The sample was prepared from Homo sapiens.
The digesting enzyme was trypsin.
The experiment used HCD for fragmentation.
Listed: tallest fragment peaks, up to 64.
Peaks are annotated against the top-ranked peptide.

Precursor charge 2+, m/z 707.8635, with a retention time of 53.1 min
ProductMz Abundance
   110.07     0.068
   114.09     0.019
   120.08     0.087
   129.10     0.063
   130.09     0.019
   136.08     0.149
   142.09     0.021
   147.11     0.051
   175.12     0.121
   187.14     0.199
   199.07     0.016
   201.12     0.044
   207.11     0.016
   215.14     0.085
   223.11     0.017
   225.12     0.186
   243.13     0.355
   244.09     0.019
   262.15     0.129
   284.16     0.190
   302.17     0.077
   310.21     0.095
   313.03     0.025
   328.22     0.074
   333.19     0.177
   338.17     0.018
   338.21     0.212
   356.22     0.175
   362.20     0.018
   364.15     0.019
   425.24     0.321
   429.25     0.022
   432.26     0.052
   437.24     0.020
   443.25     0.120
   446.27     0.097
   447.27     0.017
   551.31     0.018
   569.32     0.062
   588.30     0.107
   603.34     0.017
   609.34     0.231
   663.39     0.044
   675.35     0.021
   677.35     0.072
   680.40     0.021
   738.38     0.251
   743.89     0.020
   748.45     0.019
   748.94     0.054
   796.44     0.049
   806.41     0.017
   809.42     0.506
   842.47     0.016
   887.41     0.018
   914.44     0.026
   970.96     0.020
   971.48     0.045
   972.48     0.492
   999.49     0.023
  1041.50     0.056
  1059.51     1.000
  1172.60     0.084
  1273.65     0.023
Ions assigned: 175.12 (y1 +R); 262.15 (y2 +S); 333.19 (y3 +A); 446.27 (y4 +I); 609.34 (y5 +Y); 738.38 (y6 +E); 809.42 (y7 +A); 972.48 (y8 +Y); 1059.51 (y9 +S); 1172.60 (y10 +I); 1273.65 (y11 +T); 142.09 (b1 +(ac)-V); 243.13 (b2 +T); 356.22 (b3 +I); 443.25 (b4 +S); 677.35 (b6 +YA); 429.25 (y4-NH3); 1041.50 (y9-H2O); 225.12 (b2-H2O); 338.21 (b3-H2O); 425.24 (b4-H2O); 588.30 (b5-H2O); 114.09 (a1); 215.14 (a2); 328.22 (a3); 201.12 (int(IS)); 284.16 (int(TIS-H2O)); 302.17 (int(TIS)); 364.15 (int(YAE)); 136.08 (Imm-Y)
Call: (ac)-VTISYAEYIASR (99%)
Molecular formula: C64H99N15O21; Calculated monoisotopic mass: 1413.7140 Da; Cleavages seen: 11 of 11; Source protein: AMMECR1-like protein (AMMECR1L, Q6DCA0); Residues: 280-291; Precursor neutral mass: 1413.712 Da; Residues whose order the peaks leave open: none